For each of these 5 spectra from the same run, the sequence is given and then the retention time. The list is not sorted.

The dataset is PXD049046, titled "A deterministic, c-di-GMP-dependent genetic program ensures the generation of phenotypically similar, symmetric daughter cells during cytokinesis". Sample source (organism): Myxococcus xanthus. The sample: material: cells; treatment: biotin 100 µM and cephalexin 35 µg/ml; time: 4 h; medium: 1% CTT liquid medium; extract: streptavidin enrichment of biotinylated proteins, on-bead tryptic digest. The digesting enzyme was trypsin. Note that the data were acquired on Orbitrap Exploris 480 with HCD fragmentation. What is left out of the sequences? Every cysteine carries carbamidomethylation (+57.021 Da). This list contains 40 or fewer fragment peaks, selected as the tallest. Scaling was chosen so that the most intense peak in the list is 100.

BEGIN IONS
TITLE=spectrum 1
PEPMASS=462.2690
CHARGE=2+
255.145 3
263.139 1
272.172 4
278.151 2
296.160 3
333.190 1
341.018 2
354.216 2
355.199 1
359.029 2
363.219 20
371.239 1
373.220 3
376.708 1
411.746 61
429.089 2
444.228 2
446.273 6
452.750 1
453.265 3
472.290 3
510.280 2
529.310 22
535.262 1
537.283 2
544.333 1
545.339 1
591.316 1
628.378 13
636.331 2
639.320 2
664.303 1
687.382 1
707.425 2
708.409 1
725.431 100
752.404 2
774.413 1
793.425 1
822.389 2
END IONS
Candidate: TPPVGTVPR [0.99]
Peaks accounted for: 255.145 y2-NH3 | 272.172 y2 | 278.151 b3-H2O | 296.160 b3 | 354.216 y3-NH3 | 355.199 internal PVGT | 363.219 y7++ | 371.239 y3 | 411.746 y8++ | 453.265 parent-H2O++ | 472.290 y4 | 529.310 y5 | 628.378 y6 | 707.425 y7-H2O | 708.409 y7-NH3 | 725.431 y7
Probably mixed in: GLLEHPTR, 2+, precursor 461.76. Ions: 373.220 y3 | 510.280 y4 | 639.320 y5 | 752.404 y6
tR = 12.5 min

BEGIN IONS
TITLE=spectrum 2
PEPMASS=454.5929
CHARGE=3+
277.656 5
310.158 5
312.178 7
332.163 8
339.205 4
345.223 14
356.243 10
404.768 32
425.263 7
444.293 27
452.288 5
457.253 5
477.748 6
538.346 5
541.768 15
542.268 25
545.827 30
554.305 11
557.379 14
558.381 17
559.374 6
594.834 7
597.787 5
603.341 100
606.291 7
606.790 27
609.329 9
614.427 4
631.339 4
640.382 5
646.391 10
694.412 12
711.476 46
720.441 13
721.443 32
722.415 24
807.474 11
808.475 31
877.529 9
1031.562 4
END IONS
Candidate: GVDGRPLELIHR [0.99]
Peaks accounted for: 312.178 y2 | 425.263 y3 | 538.346 y4 | 545.827 y9++ | 594.834 y10-NH3++ | 603.341 y10++ | 877.529 y7
Probably mixed in: VSYLVAVR, 2+, precursor 453.77. Ions: 345.223 y3 | 444.293 y4 | 557.379 y5 | 720.441 y6 | 807.474 y7
tR = 20.3 min

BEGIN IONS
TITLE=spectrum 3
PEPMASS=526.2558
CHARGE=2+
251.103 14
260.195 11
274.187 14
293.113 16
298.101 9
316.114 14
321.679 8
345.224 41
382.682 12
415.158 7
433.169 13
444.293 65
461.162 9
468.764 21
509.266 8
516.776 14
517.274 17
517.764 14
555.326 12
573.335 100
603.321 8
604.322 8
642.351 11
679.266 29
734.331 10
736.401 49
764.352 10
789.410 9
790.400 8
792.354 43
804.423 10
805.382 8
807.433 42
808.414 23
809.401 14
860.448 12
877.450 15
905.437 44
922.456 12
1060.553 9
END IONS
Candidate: EDAYEVAVR [0.99]
Peaks accounted for: 274.187 y2 | 293.113 internal YE | 298.101 b3-H2O | 316.114 b3 | 345.224 y3 | 444.293 y4 | 461.162 b4-H2O | 555.326 y5-H2O | 573.335 y5 | 736.401 y6 | 807.433 y7 | 905.437 y8-NH3 | 922.456 y8
tR = 14.6 min

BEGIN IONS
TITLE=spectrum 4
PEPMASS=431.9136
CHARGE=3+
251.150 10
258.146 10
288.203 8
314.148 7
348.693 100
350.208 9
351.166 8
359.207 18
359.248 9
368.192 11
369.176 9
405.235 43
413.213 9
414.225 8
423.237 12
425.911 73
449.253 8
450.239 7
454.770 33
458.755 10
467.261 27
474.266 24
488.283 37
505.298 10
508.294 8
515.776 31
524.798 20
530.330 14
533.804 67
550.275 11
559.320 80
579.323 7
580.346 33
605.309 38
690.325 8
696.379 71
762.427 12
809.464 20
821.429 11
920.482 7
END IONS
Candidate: QVGTVIHAGANVK [0.99]
Peaks accounted for: 251.150 internal IH | 258.146 internal VGT | 314.148 internal AGAN | 348.693 y7++ | 359.207 b7-H2O++ | 368.192 b4-H2O | 369.176 b4-NH3 | 405.235 y8++ | 423.237 b9-H2O++ | 425.911 parent-H2O+++ | 454.770 y9++ | 458.755 b10-H2O++ | 467.261 b5-H2O | 488.283 y5 | 505.298 y10++ | 515.776 b11-H2O++ | 524.798 y11-H2O++ | 533.804 y11++ | 559.320 y6 | 580.346 b6-H2O | 696.379 y7 | 809.464 y8
tR = 12.7 min

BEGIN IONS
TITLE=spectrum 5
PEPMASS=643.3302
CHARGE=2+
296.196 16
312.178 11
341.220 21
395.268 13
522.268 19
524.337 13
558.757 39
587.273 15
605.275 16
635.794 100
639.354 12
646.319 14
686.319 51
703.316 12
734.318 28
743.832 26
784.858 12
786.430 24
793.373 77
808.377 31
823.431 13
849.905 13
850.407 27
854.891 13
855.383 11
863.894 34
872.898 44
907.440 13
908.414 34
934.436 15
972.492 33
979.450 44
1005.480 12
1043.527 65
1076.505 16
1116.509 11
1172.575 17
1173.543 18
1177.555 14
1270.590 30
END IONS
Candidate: IEAGEFDLVHR [0.99]
Peaks accounted for: 312.178 y2 | 522.268 y9++ | 524.337 y4 | 639.354 y5 | 786.430 y6 | 972.492 y8 | 1043.527 y9 | 1172.575 y10
tR = 21.1 min